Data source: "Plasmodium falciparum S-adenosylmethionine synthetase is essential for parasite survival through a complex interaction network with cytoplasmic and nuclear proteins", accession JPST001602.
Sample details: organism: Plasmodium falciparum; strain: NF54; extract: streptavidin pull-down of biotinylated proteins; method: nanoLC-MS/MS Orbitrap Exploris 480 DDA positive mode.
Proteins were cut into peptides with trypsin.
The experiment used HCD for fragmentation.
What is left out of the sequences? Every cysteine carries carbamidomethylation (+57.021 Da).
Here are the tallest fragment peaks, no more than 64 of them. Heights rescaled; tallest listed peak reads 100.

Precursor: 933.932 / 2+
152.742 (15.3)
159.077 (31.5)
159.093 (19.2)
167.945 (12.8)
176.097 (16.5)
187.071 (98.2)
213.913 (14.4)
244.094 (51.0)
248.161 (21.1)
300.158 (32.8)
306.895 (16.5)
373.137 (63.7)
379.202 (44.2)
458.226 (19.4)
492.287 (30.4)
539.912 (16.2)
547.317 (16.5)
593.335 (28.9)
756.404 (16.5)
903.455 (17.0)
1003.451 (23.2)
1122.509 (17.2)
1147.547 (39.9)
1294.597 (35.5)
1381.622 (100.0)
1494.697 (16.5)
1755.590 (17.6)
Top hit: GEGEISFEDFYTIMTK
Probability correct: 0.99
PTMs: none
Formula: C84H123N17O29S
Matched intensity: 75%
Bonds covered: 12 of 15
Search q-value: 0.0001
Order taken from the database: G1-E2, E8-D9, T15-K16
Peaks accounted for: 159.077 = a2; 187.071 = b2; 244.094 = b3; 248.161 = y2; 300.158 = int(GEI); 373.137 = b4; 379.202 = y3; 492.287 = y4; 593.335 = y5; 756.404 = y6; 903.455 = y7; 1147.547 = y9; 1294.597 = y10; 1381.622 = y11; 1494.697 = y12